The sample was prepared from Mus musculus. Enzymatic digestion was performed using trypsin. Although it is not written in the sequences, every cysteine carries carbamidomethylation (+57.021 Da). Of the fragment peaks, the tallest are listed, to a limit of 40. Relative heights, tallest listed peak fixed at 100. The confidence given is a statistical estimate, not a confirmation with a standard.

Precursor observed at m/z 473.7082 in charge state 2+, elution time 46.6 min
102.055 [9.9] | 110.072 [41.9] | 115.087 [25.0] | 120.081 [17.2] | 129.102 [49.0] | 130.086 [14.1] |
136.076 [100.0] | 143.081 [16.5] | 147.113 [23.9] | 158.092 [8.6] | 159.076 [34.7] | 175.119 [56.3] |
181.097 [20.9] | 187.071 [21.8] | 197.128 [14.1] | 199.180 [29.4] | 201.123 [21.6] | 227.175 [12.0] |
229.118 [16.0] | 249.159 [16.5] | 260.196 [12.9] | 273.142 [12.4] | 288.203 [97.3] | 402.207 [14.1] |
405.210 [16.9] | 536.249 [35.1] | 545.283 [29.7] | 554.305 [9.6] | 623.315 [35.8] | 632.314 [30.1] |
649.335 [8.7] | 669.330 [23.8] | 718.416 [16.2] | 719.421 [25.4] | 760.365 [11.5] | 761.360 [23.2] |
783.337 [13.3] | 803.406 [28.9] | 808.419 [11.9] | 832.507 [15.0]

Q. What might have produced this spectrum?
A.
* YCGYIDR (prob. 0.98)

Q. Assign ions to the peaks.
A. y_1 = 175.12, y_5 = 623.32, y_6 = 783.34, y_1-NH3 = 158.09, immonium Y = 136.08

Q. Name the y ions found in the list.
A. y1, y5 and y6.

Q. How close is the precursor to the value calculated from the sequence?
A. The mass error is +0.4 ppm, as the calculated m/z is 473.7080.